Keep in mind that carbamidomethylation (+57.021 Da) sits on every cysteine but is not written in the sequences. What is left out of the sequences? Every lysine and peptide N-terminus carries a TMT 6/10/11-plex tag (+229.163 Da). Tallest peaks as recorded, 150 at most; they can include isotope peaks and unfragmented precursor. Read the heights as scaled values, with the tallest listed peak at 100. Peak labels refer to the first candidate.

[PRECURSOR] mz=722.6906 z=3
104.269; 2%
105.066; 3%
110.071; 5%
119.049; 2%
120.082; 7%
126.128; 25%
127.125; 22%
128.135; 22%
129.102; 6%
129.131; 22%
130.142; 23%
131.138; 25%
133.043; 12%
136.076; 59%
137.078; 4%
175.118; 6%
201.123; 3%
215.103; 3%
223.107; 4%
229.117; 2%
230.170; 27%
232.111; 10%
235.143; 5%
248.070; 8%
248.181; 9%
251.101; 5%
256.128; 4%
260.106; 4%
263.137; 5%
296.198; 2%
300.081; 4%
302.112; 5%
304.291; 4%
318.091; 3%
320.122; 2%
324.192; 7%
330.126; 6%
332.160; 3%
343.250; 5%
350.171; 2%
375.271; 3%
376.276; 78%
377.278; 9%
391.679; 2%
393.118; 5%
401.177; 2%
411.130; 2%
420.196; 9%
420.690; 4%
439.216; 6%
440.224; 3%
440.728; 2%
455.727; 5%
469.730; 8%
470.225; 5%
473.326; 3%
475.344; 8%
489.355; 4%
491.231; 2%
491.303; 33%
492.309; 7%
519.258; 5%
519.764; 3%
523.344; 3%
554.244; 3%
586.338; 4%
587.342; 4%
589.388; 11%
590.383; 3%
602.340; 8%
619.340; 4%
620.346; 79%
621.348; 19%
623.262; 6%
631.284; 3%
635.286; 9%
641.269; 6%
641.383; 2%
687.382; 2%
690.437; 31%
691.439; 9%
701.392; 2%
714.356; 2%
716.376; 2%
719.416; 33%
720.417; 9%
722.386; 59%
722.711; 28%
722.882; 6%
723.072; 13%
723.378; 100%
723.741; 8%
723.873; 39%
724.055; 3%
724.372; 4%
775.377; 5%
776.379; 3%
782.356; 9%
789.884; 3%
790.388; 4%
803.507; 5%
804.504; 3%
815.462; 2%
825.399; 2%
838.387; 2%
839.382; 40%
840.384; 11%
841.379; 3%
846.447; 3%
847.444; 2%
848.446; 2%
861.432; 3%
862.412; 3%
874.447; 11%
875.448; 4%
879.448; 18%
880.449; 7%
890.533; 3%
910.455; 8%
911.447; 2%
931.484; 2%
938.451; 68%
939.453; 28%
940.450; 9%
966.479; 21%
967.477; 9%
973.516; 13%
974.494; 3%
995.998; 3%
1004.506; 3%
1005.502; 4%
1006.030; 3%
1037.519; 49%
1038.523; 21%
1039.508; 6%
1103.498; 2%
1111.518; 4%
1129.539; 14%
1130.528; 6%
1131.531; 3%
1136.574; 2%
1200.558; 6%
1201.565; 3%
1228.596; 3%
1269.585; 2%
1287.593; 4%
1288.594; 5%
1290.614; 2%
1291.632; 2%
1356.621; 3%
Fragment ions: 376.276 -> y_1+ | 491.303 -> y_2+ | 620.346 -> y_3+ | 719.416 -> y_4+ | 879.448 -> y_5+ | 966.479 -> y_6+ | 1129.539 -> y_7+ | 1228.596 -> y_8+ | 635.286 -> b_3+ | 782.356 -> b_4+ | 839.382 -> b_5+ | 938.451 -> b_6+ | 1037.519 -> b_7+ | 602.340 -> y_3-H2O+ | 861.432 -> y_5-H2O+ | 862.412 -> y_5-NH3+ | 1111.518 -> y_7-H2O+ | 874.447 -> b_6-CH4SO+ | 973.516 -> b_7-CH4SO+ | 910.455 -> a_6+ | 201.123 -> int. VE-CO | 223.107 -> int. YS-CO | 229.117 -> int. VE | 232.111 -> int. CV-CO | 235.143 -> int. VY-CO | 248.070 -> int. SC | 251.101 -> int. YS | 260.106 -> int. CV | 263.137 -> int. VY | 332.160 -> int. VYS-H2O | 350.171 -> int. VYS | 411.130 -> int. YSC | 120.082 -> immonium F | 133.043 -> immonium C(cam) | 136.076 -> immonium Y | 230.170 -> tag ion | 126.128 -> reporter | 127.125 -> reporter | 128.135 -> reporter | 129.131 -> reporter | 130.142 -> reporter | 131.138 -> reporter | 137.078 -> immonium Y isotope | 377.278 -> y_1+ isotope | 492.309 -> y_2+ isotope | 621.348 -> y_3+ isotope | 720.417 -> y_4+ isotope | 840.384 -> b_5+ isotope | 875.448 -> b_6-CH4SO+ isotope | 880.449 -> y_5+ isotope | 939.453 -> b_6+ isotope | 940.450 -> b_6+ 2nd isotope | 967.477 -> y_6+ isotope | 1038.523 -> b_7+ isotope
Best hit: EM(ox)EFGVVYSCVEDK
Match confidence: very strong
Precursor mass error: +3.4 ppm
Matched intensity: 60%
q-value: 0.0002
Protein match: Inositol monophosphatase 1 (Impa1, P97697)
Residues: 116-129
Measured neutral mass: 2165.050 Da
Order taken from the database: E1-E3

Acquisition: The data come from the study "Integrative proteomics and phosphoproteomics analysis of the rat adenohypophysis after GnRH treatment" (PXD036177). The analysed material came from Rattus norvegicus. Experimental condition: material: adenohypophysis; multiplexed conditions: negative control and GnRH (gonadorelin) treated. The proteins were cleaved with trypsin. MS2 spectra: HCD, acquired on Q Exactive HF.